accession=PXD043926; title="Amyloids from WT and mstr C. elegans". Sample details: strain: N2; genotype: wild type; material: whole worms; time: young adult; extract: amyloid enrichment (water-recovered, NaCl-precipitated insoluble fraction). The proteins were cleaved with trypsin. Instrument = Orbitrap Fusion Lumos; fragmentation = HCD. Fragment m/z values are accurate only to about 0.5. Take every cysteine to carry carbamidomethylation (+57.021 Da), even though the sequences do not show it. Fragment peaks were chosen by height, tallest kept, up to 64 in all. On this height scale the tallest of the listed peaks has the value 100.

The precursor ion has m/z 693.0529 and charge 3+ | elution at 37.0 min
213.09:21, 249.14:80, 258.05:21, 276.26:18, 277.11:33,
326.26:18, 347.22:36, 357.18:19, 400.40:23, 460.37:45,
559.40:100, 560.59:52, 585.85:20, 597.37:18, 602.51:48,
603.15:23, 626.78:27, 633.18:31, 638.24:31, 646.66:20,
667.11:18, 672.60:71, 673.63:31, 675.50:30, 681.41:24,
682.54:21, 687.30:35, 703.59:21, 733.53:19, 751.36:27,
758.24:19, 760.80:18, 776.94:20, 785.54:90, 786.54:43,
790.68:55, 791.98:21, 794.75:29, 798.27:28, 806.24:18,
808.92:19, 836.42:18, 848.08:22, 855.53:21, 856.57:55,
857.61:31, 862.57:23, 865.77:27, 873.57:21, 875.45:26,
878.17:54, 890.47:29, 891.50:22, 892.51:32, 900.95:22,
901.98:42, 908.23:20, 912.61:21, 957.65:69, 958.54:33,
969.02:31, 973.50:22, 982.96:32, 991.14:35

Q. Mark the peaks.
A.
mz,ion
276.26,y2
347.22,y3
460.37,y4
559.40,y5
672.60,y6
785.54,y7
856.57,y8
957.65,y9
836.42,y16^2
900.95,y17^2
982.96,y18^2
277.11,b2
890.47,b8
703.59,b13^2
901.98,b17^2
249.14,a2
973.50,b9-H2O or y18-H2O^2
687.30,precursor-H2O^3
673.63,y6 13C
786.54,y7 13C
857.61,y8 13C
958.54,y9 13C

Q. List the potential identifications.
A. IYEKVGEATETALIVLAEK, secure, 99%

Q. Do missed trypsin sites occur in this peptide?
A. The missed-cleavage count is 1, with no cut after K4.

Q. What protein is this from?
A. Calcium-transporting ATPase (sca-1, G5EEK8), residues 437 to 455.